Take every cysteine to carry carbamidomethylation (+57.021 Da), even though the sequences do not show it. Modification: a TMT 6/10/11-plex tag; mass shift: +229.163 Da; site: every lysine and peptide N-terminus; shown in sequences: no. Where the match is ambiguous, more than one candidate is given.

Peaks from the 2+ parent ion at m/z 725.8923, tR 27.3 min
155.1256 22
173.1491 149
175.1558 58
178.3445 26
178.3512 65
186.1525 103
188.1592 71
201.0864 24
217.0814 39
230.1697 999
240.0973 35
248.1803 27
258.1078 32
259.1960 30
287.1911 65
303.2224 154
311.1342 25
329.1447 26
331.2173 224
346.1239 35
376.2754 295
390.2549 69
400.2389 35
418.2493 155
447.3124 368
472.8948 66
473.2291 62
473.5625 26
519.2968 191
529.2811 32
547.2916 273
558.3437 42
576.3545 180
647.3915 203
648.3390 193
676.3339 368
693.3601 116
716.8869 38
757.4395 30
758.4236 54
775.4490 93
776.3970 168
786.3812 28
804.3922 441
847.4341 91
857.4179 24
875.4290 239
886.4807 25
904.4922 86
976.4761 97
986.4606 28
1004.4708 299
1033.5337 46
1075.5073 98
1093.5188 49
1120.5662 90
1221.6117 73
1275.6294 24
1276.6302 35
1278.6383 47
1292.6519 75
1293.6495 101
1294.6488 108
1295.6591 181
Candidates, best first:
  TSEEQAEAK [confident, 99%]
Chemical formula: C55[13C]8H105N13[15N]2O23
Calculated monoisotopic mass: 1449.7717 Da
Precursor error: -1.1 ppm
Share of listed intensity explained: 79%
Residues whose order the peaks leave open: none
Peaks accounted for:
201.0864,internal AE
217.0814,internal SE
230.1697,tag ion
240.0973,internal EQ-18
258.1078,internal EQ
303.2224,a1
311.1342,internal EQA-18
329.1447,internal EQA
331.2173,b1
346.1239,internal SEE
376.2754,y1
390.2549,a2
400.2389,b2-18
418.2493,b2
447.3124,y2
519.2968,a3
529.2811,b3-18
547.2916,b3
558.3437,y3-18
576.3545,y3
647.3915,y4
648.3390,a4
676.3339,b4
716.8869,precursor-18^2
757.4395,y5-18
758.4236,y5-17
775.4490,y5
776.3970,a5
786.3812,b5-18
804.3922,b5
847.4341,a6
857.4179,b6-18
875.4290,b6
886.4807,y6-18
904.4922,y6
976.4761,a7
986.4606,b7-18
1004.4708,b7
1033.5337,y7
1075.5073,b8
1120.5662,y8

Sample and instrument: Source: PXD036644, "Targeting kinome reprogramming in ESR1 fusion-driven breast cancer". Organisms in this study: Homo sapiens and Mus musculus. The sample: material: patient-derived xenograft tumor; clinical group: ER-positive breast cancer; fraction: 05. Enzyme used for proteolysis: trypsin. The measurements used LTQ Orbitrap as the mass spectrometer and HCD for fragmentation.